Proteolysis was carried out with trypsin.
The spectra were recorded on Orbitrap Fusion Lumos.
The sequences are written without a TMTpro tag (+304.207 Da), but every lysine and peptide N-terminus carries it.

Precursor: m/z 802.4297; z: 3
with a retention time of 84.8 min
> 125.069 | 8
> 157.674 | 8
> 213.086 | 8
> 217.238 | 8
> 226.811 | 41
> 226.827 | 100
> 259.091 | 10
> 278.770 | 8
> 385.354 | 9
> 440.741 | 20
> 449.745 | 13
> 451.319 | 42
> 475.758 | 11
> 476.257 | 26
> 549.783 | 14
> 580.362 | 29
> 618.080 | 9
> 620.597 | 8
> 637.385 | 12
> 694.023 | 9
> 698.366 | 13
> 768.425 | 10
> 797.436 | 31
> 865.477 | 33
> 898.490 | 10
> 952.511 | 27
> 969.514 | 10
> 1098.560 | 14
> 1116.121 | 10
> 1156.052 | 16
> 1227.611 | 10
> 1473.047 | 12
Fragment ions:
| m/z | ion |
|---|---|
| 451.319 | y1 +K |
| 637.385 | y3 +AD |
| 768.425 | y4 +M |
| 865.477 | y5 +P |
| 952.511 | y6 +S |
| 698.366 | b3 +YET |
| 797.436 | b4 +V |
| 898.490 | b5 +T |
| 969.514 | b6 +A |
| 1098.560 | b7 +E |
| 1227.611 | b8 +E |
Candidate: YETVTAEELLSPMADK (0.99)
PTMs: only the fixed ones
Elemental formula: C94[13C]14H175N19[15N]4O35S
Calculated mass: 2404.2693 Da
Share of listed intensity explained: 36%
Backbone bonds with an ion: 11 of 15
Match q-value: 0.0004